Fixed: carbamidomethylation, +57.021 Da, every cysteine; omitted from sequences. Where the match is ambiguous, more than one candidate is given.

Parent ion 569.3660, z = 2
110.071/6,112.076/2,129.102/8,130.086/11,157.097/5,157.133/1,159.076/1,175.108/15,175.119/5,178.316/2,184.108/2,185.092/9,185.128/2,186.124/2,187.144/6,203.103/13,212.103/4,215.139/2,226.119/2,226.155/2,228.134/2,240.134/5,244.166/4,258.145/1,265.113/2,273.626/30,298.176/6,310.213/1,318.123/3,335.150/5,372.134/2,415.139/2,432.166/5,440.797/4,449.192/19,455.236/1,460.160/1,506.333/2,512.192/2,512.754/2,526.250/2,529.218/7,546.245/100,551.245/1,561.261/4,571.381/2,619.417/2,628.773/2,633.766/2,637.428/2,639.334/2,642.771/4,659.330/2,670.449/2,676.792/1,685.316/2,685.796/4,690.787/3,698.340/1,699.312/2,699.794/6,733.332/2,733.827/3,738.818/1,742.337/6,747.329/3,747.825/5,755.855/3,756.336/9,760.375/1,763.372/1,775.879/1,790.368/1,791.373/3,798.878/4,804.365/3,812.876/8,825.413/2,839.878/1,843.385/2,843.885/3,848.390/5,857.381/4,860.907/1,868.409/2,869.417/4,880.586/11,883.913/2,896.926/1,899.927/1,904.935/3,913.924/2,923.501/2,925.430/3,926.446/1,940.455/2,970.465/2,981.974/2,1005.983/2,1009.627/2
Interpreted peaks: 244.166 (y2 +PK) | 571.381 (y5 +LTL) | 670.449 (y6 +V) | 880.586 (y8 +PL) | 440.797 (y8^2) | 1009.627 (y9 +E) | 258.145 (b2 +KE) | 129.102 (y1-18) | 130.086 (y1-17) | 226.155 (y2-18) | 240.134 (b2-18)
Ranking:
  KEPLVLTLPK	90%
PTMs: none
Elemental formula: C54H96N12O14
Share of listed intensity explained: 11%
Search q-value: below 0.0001
Measured neutral mass: 1136.717 Da
Probably co-isolated: TTLNGEGLQHEDGHSHILAATIPNCR (5+), giving 175.119 (y1) | 203.103 (b2) | 335.150 (y2) | 449.192 (y3) | 546.245 (y4) | 659.330 (y5) | 760.375 (y6)

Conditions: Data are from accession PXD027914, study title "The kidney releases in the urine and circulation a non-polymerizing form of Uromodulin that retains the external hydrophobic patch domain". The proteins were cleaved with trypsin. MS2 fragmentation method: HCD.